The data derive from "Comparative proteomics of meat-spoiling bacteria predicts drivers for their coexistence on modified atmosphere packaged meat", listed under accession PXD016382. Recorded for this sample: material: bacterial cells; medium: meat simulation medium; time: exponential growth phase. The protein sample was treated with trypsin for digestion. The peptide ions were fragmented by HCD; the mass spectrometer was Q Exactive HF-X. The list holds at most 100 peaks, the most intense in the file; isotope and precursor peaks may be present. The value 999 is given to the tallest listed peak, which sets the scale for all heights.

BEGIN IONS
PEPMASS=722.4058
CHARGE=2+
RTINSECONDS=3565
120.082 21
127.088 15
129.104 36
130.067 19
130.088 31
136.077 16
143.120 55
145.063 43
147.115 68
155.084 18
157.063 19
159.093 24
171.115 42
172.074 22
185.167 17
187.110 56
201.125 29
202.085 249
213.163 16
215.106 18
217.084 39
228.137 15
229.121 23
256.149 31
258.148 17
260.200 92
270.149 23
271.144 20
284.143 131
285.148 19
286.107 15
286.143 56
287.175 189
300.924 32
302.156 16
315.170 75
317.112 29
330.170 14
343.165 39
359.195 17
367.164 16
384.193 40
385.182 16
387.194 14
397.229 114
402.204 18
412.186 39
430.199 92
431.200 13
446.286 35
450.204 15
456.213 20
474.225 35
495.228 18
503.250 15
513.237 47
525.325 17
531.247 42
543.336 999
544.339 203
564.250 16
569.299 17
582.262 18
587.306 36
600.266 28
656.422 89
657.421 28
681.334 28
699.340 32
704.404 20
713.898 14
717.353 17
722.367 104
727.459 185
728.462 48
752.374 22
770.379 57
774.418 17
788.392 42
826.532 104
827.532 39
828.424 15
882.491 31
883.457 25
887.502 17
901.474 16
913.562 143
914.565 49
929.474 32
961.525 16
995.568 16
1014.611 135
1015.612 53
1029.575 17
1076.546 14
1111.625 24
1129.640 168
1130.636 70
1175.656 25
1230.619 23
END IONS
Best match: SGGLDTSVAIPWLK
Probability correct: 0.99
Not ruled out: -
Modified residues: none
Formula: C66H106N16O20
Theoretical neutral mass: 1442.7769 Da
Mass error: +13.9 ppm
Cleavages seen: 12 of 13
Peptide ends: one end was not made by the enzyme
Ions assigned:
  147.115 y1
  260.200 y2
  446.286 y3
  543.336 y4
  656.422 y5
  727.459 y6
  826.532 y7
  913.562 y8
  1014.611 y9
  1129.640 y10
  145.063 b2
  202.085 b3
  315.170 b4
  430.199 b5
  531.247 b6
  717.353 b8
  788.392 b9
  901.474 b10
  129.104 y1-H2O
  130.088 y1-NH3
  525.325 y4-H2O
  1111.625 y10-H2O
  412.186 b5-H2O
  513.237 b6-H2O
  600.266 b7-H2O
  699.340 b8-H2O
  770.379 b9-H2O
  883.457 b10-H2O
  287.175 a4
  402.204 a5
  503.250 a6
  713.898 precursor-NH3++
  143.120 internal-GL-CO
  171.115 internal-GL
  187.110 internal-SV
  201.125 internal-LD-CO
  217.084 internal-DT
  228.137 internal-GGL
  229.121 internal-LD
  256.149 internal-PW-CO
  258.148 internal-SVA
  284.143 internal-PW
  286.143 internal-GLD
  330.170 internal-LDT
  343.165 internal-GGLD
  359.195 internal-TSVA
  387.194 internal-GLDT
  397.229 internal-IPW
  159.093 Imm-W
  285.148 internal-PW isotope
  431.200 b5 isotope
  544.339 y4 isotope
  657.421 y5 isotope
  728.462 y6 isotope
  827.532 y7 isotope
  914.565 y8 isotope
  1015.612 y9 isotope
  1130.636 y10 isotope